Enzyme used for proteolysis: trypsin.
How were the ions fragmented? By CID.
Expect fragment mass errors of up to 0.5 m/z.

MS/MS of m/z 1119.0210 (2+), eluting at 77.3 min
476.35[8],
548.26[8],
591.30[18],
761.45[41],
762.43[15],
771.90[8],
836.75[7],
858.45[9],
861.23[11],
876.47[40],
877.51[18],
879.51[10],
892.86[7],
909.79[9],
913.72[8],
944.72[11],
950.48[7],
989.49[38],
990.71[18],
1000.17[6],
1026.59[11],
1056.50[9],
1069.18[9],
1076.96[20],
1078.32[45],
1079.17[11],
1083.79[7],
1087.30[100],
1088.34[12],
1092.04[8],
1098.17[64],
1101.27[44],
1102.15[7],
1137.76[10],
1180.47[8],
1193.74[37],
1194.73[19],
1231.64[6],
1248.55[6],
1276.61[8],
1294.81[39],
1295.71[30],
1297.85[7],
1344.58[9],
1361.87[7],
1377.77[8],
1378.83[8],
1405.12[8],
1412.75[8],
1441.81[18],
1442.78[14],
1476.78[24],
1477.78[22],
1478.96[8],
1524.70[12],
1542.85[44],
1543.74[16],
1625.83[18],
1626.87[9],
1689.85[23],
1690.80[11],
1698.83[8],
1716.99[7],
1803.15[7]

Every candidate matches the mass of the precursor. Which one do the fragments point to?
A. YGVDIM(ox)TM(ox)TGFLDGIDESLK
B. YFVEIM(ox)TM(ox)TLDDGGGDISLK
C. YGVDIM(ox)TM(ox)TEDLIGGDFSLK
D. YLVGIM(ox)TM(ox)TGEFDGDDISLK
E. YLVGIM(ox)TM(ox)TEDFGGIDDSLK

A. Series b and y, matched ions: 17 for A, 2 for B, 9 for C, 0 for D and 0 for E.

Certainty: very strong, 99%
Assigned peaks: y4 (476.35), b5 (548.26), y5 (591.30), y7 (761.45), y7 isotope (762.43), y14 2+ (771.90), y8-H2O (858.45), y8 (876.47), y8 isotope (877.51), y17-H2O 2+ (950.48), y9 (989.49), y18-H2O 2+ (1000.17), b9-H2O (1026.59), b10 (1101.27), b10 isotope (1102.15), y11 (1193.74), y11 isotope (1194.73), b11-NH3 (1231.64), b11 (1248.55), y12 (1294.81), y12 isotope (1295.71), b12 (1361.87), y13 (1441.81), y13 isotope (1442.78), b13 (1476.78), b13 isotope (1477.78), y14-H2O (1524.70), y14 (1542.85), y14 isotope (1543.74), y15 (1689.85), y15 isotope (1690.80), y16 (1803.15)